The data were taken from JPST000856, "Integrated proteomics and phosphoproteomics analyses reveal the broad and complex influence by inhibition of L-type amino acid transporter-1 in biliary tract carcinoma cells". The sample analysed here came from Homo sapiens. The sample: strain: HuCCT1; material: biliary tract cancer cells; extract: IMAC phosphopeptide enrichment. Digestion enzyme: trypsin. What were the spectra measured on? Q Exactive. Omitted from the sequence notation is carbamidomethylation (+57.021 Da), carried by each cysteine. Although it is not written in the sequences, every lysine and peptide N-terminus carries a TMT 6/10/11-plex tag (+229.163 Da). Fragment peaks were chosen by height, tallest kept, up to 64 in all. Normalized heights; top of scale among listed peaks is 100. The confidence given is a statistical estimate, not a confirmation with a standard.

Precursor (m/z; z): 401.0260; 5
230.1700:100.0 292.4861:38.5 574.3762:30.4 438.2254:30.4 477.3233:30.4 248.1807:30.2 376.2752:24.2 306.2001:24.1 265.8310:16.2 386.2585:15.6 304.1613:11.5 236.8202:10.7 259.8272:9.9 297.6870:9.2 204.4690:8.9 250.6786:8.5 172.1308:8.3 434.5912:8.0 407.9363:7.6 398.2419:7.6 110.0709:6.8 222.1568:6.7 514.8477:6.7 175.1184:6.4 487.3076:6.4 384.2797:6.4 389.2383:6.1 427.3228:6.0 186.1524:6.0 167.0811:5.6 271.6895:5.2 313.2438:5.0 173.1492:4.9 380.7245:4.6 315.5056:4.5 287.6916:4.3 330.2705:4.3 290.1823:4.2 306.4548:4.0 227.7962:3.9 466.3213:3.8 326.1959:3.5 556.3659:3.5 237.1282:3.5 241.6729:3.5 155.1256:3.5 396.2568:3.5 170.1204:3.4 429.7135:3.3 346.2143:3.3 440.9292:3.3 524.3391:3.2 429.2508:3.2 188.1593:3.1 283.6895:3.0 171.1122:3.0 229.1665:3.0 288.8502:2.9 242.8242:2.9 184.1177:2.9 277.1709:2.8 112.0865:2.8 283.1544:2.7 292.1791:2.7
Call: RRS(+79.97)PS(+79.97)PKPTK (0.99)
Modifications: phosphorylation on S3 and phosphorylation on S5
Elemental formula: C73[13C]12H150N21[15N]3O26P2
Mass error: -0.3 ppm
Cleavages seen: 7 of 9
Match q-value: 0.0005
Species: Homo sapiens
Order taken from the database: R1-R2, P4-S5
Peaks accounted for: 112.0865 = imm(R-17) | 230.1700 = intact tag | 237.1282 = b3^3+ | 271.6895 = b2^2+ | 287.6916 = y3^2+ | 306.2001 = b3-98^2+ | 376.2752 = y1 | 438.2254 = b5-98^2+ | 466.3213 = y4^2+ | 477.3233 = y2 | 514.8477 = y5^2+ | 556.3659 = y3-18 | 574.3762 = y3